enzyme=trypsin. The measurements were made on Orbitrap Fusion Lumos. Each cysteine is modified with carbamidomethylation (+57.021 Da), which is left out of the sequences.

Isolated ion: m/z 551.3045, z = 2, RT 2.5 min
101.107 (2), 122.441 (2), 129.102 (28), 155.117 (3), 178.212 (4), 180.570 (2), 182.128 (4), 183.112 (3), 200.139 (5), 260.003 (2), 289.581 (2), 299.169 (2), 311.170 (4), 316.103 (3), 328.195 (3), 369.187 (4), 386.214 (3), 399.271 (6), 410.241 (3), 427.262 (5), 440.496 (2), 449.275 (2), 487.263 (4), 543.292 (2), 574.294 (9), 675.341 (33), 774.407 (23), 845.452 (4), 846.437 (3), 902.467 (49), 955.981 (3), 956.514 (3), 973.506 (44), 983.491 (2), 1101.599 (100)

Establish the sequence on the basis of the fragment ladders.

The 2+ precursor at m/z 551.3045 corresponds to a neutral mass of 1100.594 Da.

The y ladder begins at 19.018 (water plus a proton) and is read from the C-terminus:
y ion 386.214: +367.196 = a gap that this step does not resolve
y ion 487.263: +101.049 = T
y ion 574.294: +87.031 = S
y ion 675.341: +101.047 = T
y ion 774.407: +99.066 = V
y ion 845.452: +71.045 = A
y ion 902.467: +57.015 = G
y ion 973.506: +71.039 = A
From the final y ion to the full peptide (MH+): 128.10 = K

We read the b series from the N-terminus, starting from a proton (1.007):
b2 200.139: +199.132 = a gap that may be A + K (this step gives no order)
b ion 328.195: +128.056 = a gap that may be Q, or A + G (this step gives no order)
b ion 427.262: +99.067 = V

Reading, N- to C-terminus: KAGAVTST<gap 367.196> (unresolved stretches are given as masses).

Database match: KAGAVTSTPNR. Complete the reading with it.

- PNR: calculated 367.197, observed 367.196
Its calculated mass is 1100.594 Da, and the precursor gives 1100.594.

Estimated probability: 0.99
Matched peaks:
a1: 101.107
b2-H2O: 182.128
b2-NH3: 183.112
b2: 200.139
b7-H2O++: 299.169
b4-NH3: 311.170
b4: 328.195
y3-NH3: 369.187
y3: 386.214
a5: 399.271
b5-NH3: 410.241
b5: 427.262
y4: 487.263
y5: 574.294
y6: 675.341
y7: 774.407
y8: 845.452
y9: 902.467
y10: 973.506
prec: 1101.599